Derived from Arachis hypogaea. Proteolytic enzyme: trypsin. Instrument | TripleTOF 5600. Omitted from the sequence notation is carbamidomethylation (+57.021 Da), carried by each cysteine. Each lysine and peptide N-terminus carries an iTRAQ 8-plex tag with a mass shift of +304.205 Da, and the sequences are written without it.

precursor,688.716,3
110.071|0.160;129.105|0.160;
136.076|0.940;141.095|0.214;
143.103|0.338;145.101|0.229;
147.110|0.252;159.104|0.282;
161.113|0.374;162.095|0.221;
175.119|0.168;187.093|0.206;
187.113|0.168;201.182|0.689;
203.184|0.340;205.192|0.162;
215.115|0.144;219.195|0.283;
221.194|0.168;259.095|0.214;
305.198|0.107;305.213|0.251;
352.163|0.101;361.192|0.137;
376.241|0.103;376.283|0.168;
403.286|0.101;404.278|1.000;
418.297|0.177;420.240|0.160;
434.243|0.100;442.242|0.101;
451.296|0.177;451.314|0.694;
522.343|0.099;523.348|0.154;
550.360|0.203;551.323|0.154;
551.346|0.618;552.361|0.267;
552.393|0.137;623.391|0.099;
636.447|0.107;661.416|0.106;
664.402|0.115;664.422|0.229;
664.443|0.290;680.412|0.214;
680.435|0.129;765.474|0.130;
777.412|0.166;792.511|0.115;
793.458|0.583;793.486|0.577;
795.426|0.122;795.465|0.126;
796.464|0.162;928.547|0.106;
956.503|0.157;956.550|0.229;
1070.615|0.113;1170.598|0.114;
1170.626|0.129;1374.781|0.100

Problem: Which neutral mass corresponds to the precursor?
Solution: From (m/z − 1.00728) × 3 we get 2063.126 Da.

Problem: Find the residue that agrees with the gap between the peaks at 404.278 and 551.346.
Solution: Spacing 147.068 -> phenylalanine (F), residue mass 147.068.

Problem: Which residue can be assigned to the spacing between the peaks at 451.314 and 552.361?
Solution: Delta = 101.047; match: threonine (T) (residue mass 101.048).

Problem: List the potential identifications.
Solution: VFLEYVDVDGATK
Assignment confidence: 0.99
Other possibilities: -

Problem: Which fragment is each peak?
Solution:
mz,ion
451.31,y1
552.36,y2
623.39,y3
680.44,y4
795.47,y5
404.28,b1
551.35,b2
664.44,b3
793.49,b4
956.55,b5
1170.63,b7
376.28,a1
523.35,a2
636.45,a3
765.47,a4
136.08,imm Y
305.21,intact tag